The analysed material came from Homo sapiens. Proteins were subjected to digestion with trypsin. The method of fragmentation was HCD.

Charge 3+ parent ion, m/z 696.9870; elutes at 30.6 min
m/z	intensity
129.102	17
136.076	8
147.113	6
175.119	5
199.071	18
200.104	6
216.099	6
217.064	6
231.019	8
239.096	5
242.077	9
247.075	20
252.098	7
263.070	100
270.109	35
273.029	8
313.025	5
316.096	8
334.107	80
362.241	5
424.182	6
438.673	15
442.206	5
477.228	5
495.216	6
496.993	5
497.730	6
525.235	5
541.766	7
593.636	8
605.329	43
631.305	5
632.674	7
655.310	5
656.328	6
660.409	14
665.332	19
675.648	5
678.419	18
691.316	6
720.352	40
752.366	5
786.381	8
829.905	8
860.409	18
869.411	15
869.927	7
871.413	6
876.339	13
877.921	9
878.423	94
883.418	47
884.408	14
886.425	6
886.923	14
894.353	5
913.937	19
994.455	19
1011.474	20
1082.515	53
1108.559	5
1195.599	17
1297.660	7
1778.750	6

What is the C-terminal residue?
Lysine (K).

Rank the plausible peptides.
1) M[+15.9949]DAPSSSTTLAQYDNESKK (firm, 99%)

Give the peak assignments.
129.102 y1-H2O, 136.076 imm. Y, 147.113 y1, 199.071 b2-CH4SO, 200.104 internal AQ, 263.070 b2, 270.109 b3-CH4SO, 316.096 b3-H2O, 334.107 b3, 362.241 y3, 442.206 y7++, 497.730 y8-NH3++, 541.766 y9++, 605.329 y5, 675.648 parent-CH4SO+++, 691.316 parent-NH3+++, 720.352 y6, 786.381 y14++, 829.905 y15++, 869.411 y16-H2O++, 876.339 b9-H2O, 878.423 y16++, 883.418 y7, 894.353 b9, 913.937 y17++, 994.455 y8-NH3, 1011.474 y8, 1082.515 y9, 1195.599 y10

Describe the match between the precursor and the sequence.
m/z (calc) = 696.9845; error = +3.6 ppm.

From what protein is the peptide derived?
Cytoplasmic tyrosine-protein kinase BMX (BMX, P51813), residues 182 to 200.